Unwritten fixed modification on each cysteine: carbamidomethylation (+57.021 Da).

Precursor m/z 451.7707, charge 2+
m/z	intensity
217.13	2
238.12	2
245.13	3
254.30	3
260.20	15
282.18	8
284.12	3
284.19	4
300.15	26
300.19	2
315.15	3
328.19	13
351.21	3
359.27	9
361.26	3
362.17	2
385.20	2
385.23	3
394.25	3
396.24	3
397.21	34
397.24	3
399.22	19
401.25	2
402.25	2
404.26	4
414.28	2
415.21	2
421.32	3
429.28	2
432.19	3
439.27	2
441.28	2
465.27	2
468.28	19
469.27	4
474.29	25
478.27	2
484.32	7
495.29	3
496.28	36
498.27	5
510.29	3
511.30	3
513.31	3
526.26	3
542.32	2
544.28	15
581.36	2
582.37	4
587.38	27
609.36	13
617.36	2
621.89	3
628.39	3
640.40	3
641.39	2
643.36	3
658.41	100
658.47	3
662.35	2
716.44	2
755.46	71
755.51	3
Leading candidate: FPAIN[+0.9840]VLK (firm, 99%)
Modified residues: deamidation on N5; Elemental formula: C44H71N9O11; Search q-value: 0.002; Organism: Caulobacter vibrioides; Neutral mass: 901.527 Da
Fragment annotation: 217.13 a2, 245.13 b2, 260.20 y2, 282.18 PAI internal, 300.15 AIN[+0.9840] internal, 328.19 IN[+0.9840]V internal, 359.27 y3, 397.21 PAIN[+0.9840] internal, 399.22 AIN[+0.9840]V internal, 474.29 y4, 496.28 PAIN[+0.9840]V internal, 526.26 b5-H2O, 544.28 b5, 587.38 y5, 609.36 PAIN[+0.9840]VL internal, 641.39 y6-NH3, 643.36 b6, 658.41 y6, 755.46 y7

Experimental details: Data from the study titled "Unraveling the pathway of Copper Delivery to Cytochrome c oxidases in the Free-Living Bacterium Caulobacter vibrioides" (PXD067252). Sample: Caulobacter vibrioides NA1000. Experimental condition: strain: NA1000; material: whole cells. The enzyme used for digestion was trypsin. Run on timsTOF Pro.